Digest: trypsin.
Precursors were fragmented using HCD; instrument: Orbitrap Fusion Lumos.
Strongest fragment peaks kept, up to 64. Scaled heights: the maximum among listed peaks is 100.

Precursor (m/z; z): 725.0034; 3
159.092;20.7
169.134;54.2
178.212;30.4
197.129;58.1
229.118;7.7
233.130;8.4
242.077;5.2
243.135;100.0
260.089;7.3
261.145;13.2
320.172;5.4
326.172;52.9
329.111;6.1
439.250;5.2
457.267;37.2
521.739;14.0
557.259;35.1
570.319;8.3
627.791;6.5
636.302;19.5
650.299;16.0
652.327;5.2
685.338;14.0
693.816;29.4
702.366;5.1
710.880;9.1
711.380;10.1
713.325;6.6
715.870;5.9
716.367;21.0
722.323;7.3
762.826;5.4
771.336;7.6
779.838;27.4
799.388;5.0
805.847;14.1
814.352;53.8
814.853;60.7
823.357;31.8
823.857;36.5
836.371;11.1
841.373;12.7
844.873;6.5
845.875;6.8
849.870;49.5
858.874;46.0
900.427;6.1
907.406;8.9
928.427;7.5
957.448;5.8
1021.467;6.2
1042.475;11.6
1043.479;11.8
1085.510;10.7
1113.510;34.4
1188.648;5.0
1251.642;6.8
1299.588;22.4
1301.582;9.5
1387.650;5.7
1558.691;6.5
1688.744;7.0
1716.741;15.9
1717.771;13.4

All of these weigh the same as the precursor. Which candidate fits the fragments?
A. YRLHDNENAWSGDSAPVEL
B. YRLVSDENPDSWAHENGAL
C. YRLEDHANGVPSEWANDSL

Chosen: A (YRLHDNENAWSGDSAPVEL).

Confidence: 0.99
Assigned peaks: [(159.092, "W immonium"), (169.134, "internal PV-CO"), (197.129, "internal PV"), (229.118, "internal VE"), (242.077, "internal SGD-H2O"), (243.135, "y2-H2O+"), (260.089, "internal SGD"), (261.145, "y2+"), (320.172, "b2+"), (326.172, "internal PVE"), (457.267, "y4+"), (521.739, "b8++"), (557.259, "b9++"), (570.319, "b4+"), (650.299, "b10++"), (685.338, "b5+"), (693.816, "b11++"), (713.325, "b12-H2O++"), (722.323, "b12++"), (779.838, "b13++"), (799.388, "b6+"), (814.352, "b14-H2O++"), (814.853, "b14-H2O++ isotope"), (823.357, "b14++"), (823.857, "b14++ isotope"), (849.870, "b15-H2O++"), (858.874, "b15++"), (907.406, "b16++"), (928.427, "b7+"), (1021.467, "b18++"), (1042.475, "b8+"), (1043.479, "b8+ isotope"), (1085.510, "a9+"), (1113.510, "b9+"), (1299.588, "b10+"), (1688.744, "a15+"), (1716.741, "b15+")]